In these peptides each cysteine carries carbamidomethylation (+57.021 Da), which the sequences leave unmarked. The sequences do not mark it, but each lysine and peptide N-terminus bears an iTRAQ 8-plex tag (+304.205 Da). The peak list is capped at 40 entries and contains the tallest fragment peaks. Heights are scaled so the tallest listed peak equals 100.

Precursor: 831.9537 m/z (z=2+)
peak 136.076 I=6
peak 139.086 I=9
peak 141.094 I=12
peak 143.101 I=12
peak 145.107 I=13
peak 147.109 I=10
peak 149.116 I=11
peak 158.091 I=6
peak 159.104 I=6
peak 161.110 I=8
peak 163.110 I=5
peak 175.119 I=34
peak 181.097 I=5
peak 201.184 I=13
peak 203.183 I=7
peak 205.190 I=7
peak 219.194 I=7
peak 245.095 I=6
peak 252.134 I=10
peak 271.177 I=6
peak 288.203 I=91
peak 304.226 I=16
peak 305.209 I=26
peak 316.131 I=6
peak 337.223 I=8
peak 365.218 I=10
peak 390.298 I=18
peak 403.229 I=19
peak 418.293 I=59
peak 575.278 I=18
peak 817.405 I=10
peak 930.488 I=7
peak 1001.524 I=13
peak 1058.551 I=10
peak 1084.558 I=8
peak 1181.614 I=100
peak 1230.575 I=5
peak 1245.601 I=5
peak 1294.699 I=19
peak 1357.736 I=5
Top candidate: IPM[Oxidation]AILEGDDLR
ID confidence: 99%
Mods: oxidation on M3; Formula: C65[13C]7H123N18[15N]O23S; Theoretical neutral mass: 1661.8965 Da; Error: -2.2 ppm; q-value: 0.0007; Taxon: Phaeodactylum tricornutum; Measured neutral mass: 1661.893 Da
Explained peaks: {"1181.614": "y11-64", "288.203": "y2", "418.293": "b1", "175.119": "y1", "403.229": "y3", "390.298": "a1", "575.278": "y5", "1001.524": "y9", "817.405": "y7", "1084.558": "y10-64", "930.488": "y8", "316.131": "int. PM[Oxidation]A", "245.095": "int. PM[Oxidation]", "271.177": "y2-17", "158.091": "y1-17"}

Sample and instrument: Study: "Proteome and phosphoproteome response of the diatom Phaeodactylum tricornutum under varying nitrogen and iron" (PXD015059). The sample derives from Phaeodactylum tricornutum. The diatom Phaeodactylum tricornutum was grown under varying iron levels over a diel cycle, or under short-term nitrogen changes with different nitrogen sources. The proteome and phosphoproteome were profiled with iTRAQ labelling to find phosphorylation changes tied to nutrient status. Experimental condition: material: cells. Peptides were produced with trypsin as the protease. The data come from LTQ Orbitrap Velos.